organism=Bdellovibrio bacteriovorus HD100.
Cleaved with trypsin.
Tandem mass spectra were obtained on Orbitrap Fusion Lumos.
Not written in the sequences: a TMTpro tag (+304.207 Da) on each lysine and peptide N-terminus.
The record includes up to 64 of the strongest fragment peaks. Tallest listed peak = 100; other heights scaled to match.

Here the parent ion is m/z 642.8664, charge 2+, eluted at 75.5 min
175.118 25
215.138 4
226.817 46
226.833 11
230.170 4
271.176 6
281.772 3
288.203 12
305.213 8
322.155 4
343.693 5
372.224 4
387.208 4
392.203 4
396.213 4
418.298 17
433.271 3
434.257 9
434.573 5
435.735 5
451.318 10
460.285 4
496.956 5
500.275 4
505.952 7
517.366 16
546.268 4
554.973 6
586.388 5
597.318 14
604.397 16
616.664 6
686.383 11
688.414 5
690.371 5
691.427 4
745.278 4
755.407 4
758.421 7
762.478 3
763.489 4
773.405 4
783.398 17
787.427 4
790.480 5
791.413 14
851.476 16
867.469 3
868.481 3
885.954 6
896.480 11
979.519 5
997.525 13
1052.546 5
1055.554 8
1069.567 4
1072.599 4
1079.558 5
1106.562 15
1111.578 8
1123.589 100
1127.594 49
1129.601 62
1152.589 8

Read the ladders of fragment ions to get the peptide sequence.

Precursor record: m/z 642.8664 | charge 2+ | neutral mass 1283.718 Da.

The y-ion series, read from the C-terminus, with a start of 19.018 (water plus a proton):
y1 175.118: +156.100 = R
y2 288.203: +113.085 = L/I
y ion 688.414: +400.211 = an unread stretch
y ion 851.476: +163.062 = Y
Last y ion to MH+: 433.25 = E with the terminal +304.21

b ladder, starting at 1.007 for a proton, read from the N-terminus:
b1 434.257: +433.250 = E with the terminal +304.21
b2 597.318: +163.061 = Y
b3 783.398: +186.080 = W
b4 896.480: +113.082 = L/I
b5 997.525: +101.045 = T
Taking water and the last b ion from MH+ leaves 269.19 = a mass that would fit L/I + R

The peptide comes out as EYWLTIR, calculated mass 1283.720 Da. The steps do not tell L from I, so the letters chosen there are not shown by the ladders.

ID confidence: 0.99
Assigned peaks:
mz,ion
175.118,y1
271.176,y2-NH3
288.203,y2
305.213,cleaved tag
372.224,y3-NH3
434.257,b1
597.318,b2
688.414,y5
755.407,a3
783.398,b3
851.476,y6
896.480,b4
979.519,b5-H2O
997.525,b5